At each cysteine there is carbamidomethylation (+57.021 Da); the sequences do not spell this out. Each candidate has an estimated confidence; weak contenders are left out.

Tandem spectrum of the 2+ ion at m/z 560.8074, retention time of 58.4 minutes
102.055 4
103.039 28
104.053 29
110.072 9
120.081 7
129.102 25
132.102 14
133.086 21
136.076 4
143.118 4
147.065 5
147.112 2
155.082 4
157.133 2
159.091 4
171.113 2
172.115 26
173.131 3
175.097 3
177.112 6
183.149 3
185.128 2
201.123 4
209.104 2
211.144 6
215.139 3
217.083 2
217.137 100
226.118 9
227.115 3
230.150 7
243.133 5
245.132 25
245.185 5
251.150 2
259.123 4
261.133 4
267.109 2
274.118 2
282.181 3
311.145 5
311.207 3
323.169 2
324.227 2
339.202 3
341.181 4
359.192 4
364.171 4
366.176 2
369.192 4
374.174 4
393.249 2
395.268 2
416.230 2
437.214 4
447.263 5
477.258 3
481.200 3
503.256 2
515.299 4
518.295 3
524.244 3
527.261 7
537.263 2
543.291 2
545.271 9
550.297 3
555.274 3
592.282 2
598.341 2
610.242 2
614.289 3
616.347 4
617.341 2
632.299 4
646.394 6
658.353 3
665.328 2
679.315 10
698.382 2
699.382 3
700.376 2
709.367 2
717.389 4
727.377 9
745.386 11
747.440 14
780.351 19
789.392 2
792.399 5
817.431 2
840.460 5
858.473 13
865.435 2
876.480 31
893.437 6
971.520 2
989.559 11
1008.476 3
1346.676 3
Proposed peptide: MLETKWSLL
Est. probability: 99%
Close rivals: none close
Calculated mass: 1119.5998 Da
Mass error: +0.4 ppm
Share of listed intensity explained: 43%
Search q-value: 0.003
Protein's organism: Mus musculus
Cleavage: one end was not made by the enzyme
Matched peaks: y1 = 132.102, y2 = 245.185, y4 = 518.295, y5 = 646.394, y6 = 747.440, y7 = 876.480, y8 = 989.559, b2 = 245.132, b3 = 374.174, b6 = 789.392, y7-18 = 858.473, a2 = 217.137, int(ETK-18) = 341.181, int(ETK) = 359.192, int(TKW) = 416.230, int(KWSL) = 515.299, int(ETKW) = 545.271, E immonium = 102.055, M immonium = 104.053, W immonium = 159.091

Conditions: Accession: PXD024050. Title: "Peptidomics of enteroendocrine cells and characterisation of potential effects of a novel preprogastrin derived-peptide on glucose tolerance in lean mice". The biological source of the sample is Mus musculus. Proteins were subjected to digestion with trypsin. The mass spectrometer was Q Exactive.